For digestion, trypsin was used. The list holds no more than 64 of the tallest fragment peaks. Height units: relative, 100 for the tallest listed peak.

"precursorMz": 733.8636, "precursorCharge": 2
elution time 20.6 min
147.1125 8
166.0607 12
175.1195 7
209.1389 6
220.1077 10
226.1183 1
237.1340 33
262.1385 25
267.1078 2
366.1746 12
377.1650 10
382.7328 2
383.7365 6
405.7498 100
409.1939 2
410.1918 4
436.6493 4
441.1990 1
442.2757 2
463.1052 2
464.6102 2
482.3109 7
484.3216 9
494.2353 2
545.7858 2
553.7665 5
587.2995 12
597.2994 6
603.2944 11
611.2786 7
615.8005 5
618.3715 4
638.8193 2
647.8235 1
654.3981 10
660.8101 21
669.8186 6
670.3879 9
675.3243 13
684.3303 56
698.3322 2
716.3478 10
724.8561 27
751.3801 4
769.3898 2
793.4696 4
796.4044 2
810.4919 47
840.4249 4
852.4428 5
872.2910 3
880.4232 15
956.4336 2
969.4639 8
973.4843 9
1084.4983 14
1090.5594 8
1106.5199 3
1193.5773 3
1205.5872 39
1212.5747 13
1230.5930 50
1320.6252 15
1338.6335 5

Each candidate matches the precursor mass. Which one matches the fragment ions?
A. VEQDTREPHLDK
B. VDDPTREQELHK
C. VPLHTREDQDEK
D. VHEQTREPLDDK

Option D.

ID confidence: confident, 99%
Peaks accounted for: y1 at 147.1125 | y2 at 262.1385 | y3 at 377.1650 | y5 at 587.2995 | y6 at 716.3478 | y8 at 973.4843 | y10 at 1230.5930 | y10++ at 615.8005 | y11++ at 684.3303 | b2 at 237.1340 | b3 at 366.1746 | b4 at 494.2353 | b6 at 751.3801 | b7 at 880.4232 | b9 at 1090.5594 | b9++ at 545.7858 | b10 at 1205.5872 | b10++ at 603.2944 | b11 at 1320.6252 | b11++ at 660.8101 | y6-H2O at 698.3322 | y10-H2O at 1212.5747 | y11-H2O++ at 675.3243 | a2 at 209.1389 | precursor-H2O++ at 724.8561 | int. HE at 267.1078 | int. PLDD at 441.1990